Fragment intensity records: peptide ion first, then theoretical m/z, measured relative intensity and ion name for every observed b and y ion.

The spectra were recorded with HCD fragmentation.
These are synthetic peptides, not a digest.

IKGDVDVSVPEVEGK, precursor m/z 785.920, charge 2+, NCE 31
147.113=6.00 = y1, 204.134=22.00 = y2, 242.186=18.01 = b2, 299.208=2.00 = b3,
333.177=15.00 = y3, 414.235=12.00 = b4, 432.245=14.00 = y4, 513.303=11.00 = b5,
561.288=2.00 = y5, 628.330=11.00 = b6, 658.341=100.00 = y6, 727.398=13.00 = b7,
729.378=50.98 = y14++, 757.409=12.00 = y7, 814.430=6.00 = b8, 844.441=30.00 = y8,
913.499=23.00 = b9, 943.509=17.00 = y9, 1058.536=27.00 = y10, 1139.594=5.00 = b11,
1157.605=10.00 = y11, 1238.663=4.00 = b12, 1272.632=5.00 = y12, 1329.653=40.99 = y13,
1367.705=4.00 = b13

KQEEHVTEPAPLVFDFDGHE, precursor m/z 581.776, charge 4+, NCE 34
148.060=41.99 = y1, 257.161=2.00 = b2, 285.119=18.01 = y2, 342.141=15.00 = y3,
376.190=2.00 = b6++, 416.207=1.00 = b11+++, 426.714=3.00 = b7++, 433.669=7.00 = y7++,
457.168=21.00 = y4, 491.235=32.01 = b8++, 539.762=25.00 = b9++, 574.290=2.00 = b15+++,
575.280=100.00 = b10++, 588.272=5.00 = y10++, 604.236=30.00 = y5, 623.807=39.99 = b11++,
652.305=3.00 = b5, 680.349=30.00 = b12++, 719.263=33.01 = y6, 729.883=8.00 = b13++,
751.373=9.00 = b6, 866.332=27.00 = y7, 965.400=6.00 = y8, 981.464=9.00 = b8,
1078.484=2.00 = y9, 1149.553=10.00 = b10

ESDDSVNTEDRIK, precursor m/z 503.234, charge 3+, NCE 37
147.113=13.00 = y1, 208.653=2.00 = y3++, 217.082=3.00 = b2, 260.197=5.00 = y2,
330.687=2.00 = y5++, 381.211=14.00 = y6++, 416.298=28.00 = y3, 438.233=28.00 = y7++,
487.767=13.00 = y8++, 531.325=36.01 = y4, 588.796=11.00 = y10++, 646.310=9.00 = y11++,
660.367=42.99 = y5, 689.826=2.00 = y12++, 761.415=58.98 = y6, 875.458=100.00 = y7,
974.527=8.00 = y8, 1061.559=4.00 = y9

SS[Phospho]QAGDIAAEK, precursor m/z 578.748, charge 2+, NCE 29
147.113=17.00 = y1, 255.038=5.00 = b2, 276.155=15.00 = y2, 347.193=18.01 = y3,
383.096=2.00 = b3, 418.230=27.00 = y4, 451.733=2.00 = y9++, 454.133=2.00 = b4,
531.314=26.00 = y5, 646.341=12.00 = y6, 703.362=100.00 = y7, 774.399=91.99 = y8,
902.458=4.00 = y9

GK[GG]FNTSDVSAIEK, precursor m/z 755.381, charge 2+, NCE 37
147.113=62.01 = y1, 276.155=70.02 = y2, 300.167=66.99 = b2, 389.239=47.00 = y3,
447.235=47.00 = b3, 460.277=58.98 = y4, 547.309=100.00 = y5, 561.265=16.00 = b10++,
646.377=46.00 = y6, 761.404=37.99 = y7, 848.436=62.99 = y8, 949.484=54.98 = y9,
1063.527=68.02 = y10, 1210.595=74.02 = y11